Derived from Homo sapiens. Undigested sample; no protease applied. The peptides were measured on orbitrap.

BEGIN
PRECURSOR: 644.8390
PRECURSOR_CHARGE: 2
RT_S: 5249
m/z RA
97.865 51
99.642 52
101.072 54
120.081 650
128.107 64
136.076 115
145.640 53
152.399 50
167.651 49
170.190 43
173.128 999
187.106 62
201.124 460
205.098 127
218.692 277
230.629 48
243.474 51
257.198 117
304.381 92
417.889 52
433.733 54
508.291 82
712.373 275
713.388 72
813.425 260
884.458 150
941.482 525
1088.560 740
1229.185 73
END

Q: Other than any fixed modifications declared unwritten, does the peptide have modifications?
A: No, there is none to report.

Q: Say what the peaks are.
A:
508.291	y4
712.373	y6
813.425	y7
884.458	y8
941.482	y9
1088.560	y10
201.124	b2
433.733	y8-H2O++
173.128	a2
205.098	FG internal
120.081	immonium F
136.076	immonium Y

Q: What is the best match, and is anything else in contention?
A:
  TVFGATGFLGRY | 99%

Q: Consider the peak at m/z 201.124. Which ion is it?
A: m/z 201.124 is due to b2, that is, the first 2 residues (TV), charge 1+.